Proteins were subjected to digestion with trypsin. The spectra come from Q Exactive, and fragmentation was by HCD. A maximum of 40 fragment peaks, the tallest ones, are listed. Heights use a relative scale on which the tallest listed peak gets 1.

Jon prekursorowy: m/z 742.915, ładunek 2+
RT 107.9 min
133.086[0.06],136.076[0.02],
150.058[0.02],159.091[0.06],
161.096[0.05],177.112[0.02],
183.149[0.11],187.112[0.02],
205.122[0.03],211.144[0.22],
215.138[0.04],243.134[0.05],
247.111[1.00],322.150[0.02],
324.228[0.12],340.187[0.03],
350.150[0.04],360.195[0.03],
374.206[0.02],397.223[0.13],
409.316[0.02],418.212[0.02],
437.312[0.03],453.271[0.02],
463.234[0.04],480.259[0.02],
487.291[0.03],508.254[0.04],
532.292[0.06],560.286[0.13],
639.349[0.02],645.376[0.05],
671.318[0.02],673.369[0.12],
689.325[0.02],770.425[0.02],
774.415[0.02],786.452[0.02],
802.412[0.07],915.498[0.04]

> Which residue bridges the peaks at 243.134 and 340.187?
The residue matching the gap of 97.053 is proline (P), residue mass 97.053.

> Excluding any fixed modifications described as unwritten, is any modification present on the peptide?
Negative.

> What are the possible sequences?
  IEPLWYLPIIPM (99%)

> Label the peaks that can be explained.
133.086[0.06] n/a,136.076[0.02] immonium Y,
150.058[0.02] y1,159.091[0.06] immonium W,
161.096[0.05] n/a,177.112[0.02] n/a,
183.149[0.11] internal-PL-CO,187.112[0.02] n/a,
205.122[0.03] n/a,211.144[0.22] internal-PL,
215.138[0.04] a2,243.134[0.05] b2,
247.111[1.00] y2,322.150[0.02] n/a,
324.228[0.12] internal-LPI,340.187[0.03] b3,
350.150[0.04] internal-WY,360.195[0.03] y3,
374.206[0.02] internal-YLP,397.223[0.13] internal-PLW,
409.316[0.02] n/a,418.212[0.02] n/a,
437.312[0.03] internal-LPII,453.271[0.02] b4,
463.234[0.04] internal-LWY,480.259[0.02] n/a,
487.291[0.03] internal-YLPI,508.254[0.04] n/a,
532.292[0.06] n/a,560.286[0.13] internal-PLWY,
639.349[0.02] b5,645.376[0.05] n/a,
671.318[0.02] n/a,673.369[0.12] internal-PLWYL,
689.325[0.02] n/a,770.425[0.02] internal-PLWYLP,
774.415[0.02] a6,786.452[0.02] n/a,
802.412[0.07] b6,915.498[0.04] b7